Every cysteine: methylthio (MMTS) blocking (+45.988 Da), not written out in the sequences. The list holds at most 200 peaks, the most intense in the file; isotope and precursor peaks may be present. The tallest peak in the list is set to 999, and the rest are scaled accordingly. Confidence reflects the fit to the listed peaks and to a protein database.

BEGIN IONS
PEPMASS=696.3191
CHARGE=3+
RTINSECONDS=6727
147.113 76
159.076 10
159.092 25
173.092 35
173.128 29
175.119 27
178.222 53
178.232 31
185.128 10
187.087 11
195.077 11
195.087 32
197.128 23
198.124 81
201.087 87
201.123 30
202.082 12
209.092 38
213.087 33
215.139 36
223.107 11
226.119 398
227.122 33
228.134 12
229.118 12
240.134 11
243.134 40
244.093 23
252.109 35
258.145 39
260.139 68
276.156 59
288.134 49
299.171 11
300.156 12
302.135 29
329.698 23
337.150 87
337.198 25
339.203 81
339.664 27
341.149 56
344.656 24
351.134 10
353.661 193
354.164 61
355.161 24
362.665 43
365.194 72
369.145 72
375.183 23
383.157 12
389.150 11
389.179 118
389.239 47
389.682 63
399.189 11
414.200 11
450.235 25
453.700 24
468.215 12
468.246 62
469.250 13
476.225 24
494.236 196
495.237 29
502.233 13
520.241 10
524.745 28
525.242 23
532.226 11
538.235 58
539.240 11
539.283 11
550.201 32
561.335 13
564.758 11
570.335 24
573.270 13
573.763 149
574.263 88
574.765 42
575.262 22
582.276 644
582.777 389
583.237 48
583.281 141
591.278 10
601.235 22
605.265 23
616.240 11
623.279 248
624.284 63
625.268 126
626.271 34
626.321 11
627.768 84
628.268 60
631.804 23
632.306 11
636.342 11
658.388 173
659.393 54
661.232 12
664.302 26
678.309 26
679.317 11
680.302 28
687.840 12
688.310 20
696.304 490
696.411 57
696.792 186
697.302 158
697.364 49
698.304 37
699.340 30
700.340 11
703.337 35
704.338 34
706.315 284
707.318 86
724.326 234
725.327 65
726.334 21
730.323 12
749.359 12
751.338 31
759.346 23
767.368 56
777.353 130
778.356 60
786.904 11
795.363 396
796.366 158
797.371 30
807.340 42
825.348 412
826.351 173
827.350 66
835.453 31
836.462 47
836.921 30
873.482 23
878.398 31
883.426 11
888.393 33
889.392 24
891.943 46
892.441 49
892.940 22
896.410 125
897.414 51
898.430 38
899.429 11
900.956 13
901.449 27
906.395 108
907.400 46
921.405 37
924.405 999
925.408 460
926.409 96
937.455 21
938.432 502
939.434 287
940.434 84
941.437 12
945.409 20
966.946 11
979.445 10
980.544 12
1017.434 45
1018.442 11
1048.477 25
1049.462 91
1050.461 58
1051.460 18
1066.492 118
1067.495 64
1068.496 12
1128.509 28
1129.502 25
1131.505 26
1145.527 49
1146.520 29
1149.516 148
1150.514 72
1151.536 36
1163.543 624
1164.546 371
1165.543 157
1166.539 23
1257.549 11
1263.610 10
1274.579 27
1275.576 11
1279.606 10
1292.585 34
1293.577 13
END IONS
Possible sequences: {"HGGLEETAEPQLEASCLEK": "high, 99%"}
Modifications: only the fixed ones; Bond coverage: 16 of 18; Protein: Nucleolar pre-ribosomal-associated protein 1 (Urb1, Q571H0); Position in protein: 2035-2053
Fragment ions: b9 924.405, y10 2+ 582.276, y10 1163.543, y8 938.432, b9 isotope 925.408, y7 825.348, internal PQ 226.119, b8 795.363, y10 2+ isotope 582.777, y10 isotope 1164.546, y8 isotope 939.434, b7-H2O 706.315, b6 623.279, b7 724.326, b5 494.236, b7-H2O 2+ 353.661, y7 isotope 826.351, b8 isotope 796.366, y10 2nd isotope 1165.543, y10-NH3 2+ 573.763, b11 1149.516, y10 2+ 2nd isotope 583.281, b8-H2O 777.353, y5 625.268, a9 896.410, b8-H2O 2+ 389.179, y9 1066.492, b17 2+ 906.395, b9 2nd isotope 926.409, y9-NH3 1049.462, y10-NH3 2+ isotope 574.263, internal AE 201.087, internal EPQ-H2O 337.150, b7-H2O isotope 707.318, y8 2nd isotope 940.434, internal PQL 339.203, internal PQ-CO 198.124, y1 147.113, b11 isotope 1150.514, b4 365.194, y7 2nd isotope 827.350, b7 isotope 725.327, y9 isotope 1067.495, b6 isotope 624.284, b8-H2O 2+ isotope 389.682, internal EPQL 468.246, b7-H2O 2+ isotope 354.164, b8-H2O isotope 778.356, y2 276.156, y4 538.235, y9-NH3 isotope 1050.461, a8 767.368, a9 isotope 897.414, y10-H2O 1145.527, y3 389.239, b7 2+ 362.665, y10-NH3 2+ 2nd isotope 574.765, y7-H2O 807.340, internal LE 243.134, y2-H2O 258.145, y8-NH3 921.405, internal LE-CO 215.139, internal TA 173.092, b3 252.109, y5 isotope 626.271, y11 1292.585, internal PQ isotope 227.122, b2 195.087, b8 2nd isotope 797.371, internal ETA 302.135, b5 isotope 495.237, y9-H2O 2+ 524.745, y11-H2O 1274.579, b11-H2O 1131.505, y9-H2O 1048.477, a4 337.198, b5-H2O 476.225, internal EPQ 355.161, b9-H2O 2+ 453.700, y9-H2O 2+ isotope 525.242, b12 2+ 631.804, b6-H2O 605.265, y10 3rd isotope 1166.539, y10-NH3 2+ 3rd isotope 575.262, b7 2nd isotope 726.334, y9-NH3 2nd isotope 1051.460, b10-H2O 2+ 502.233, internal EPQL isotope 469.250, y10-H2O 2+ 573.270, y9 2nd isotope 1068.496, internal GLE 300.156, internal GGL 228.134, y8 3rd isotope 941.437, y4 isotope 539.240, internal TAEP 399.189, y11-H2O isotope 1275.576, internal PQLEA 539.283, b12 2+ isotope 632.306, internal AS 159.076

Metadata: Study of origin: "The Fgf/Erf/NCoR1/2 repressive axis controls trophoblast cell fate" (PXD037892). The origin of the sample is Mus musculus. Anti-FLAG M2 co-immunoprecipitation from nuclear extracts of Tbl1x-3xFlag trophoblast stem cells; on-bead trypsin/LysC digestion; nano RSLC coupled to Orbitrap Fusion Lumos or Q Exactive HF. Experimental condition: strain: TSGFP trophoblast stem cell line; material: trophoblast stem cells; genotype: Tbl1x-3xFlag overexpression; treatment: PD0325901; dose: 3 µM; extract: anti-FLAG co-immunoprecipitation of nuclear extract, on-bead digest; method: Orbitrap Fusion Lumos. Digestion enzyme: trypsin. Method used for fragmentation: HCD.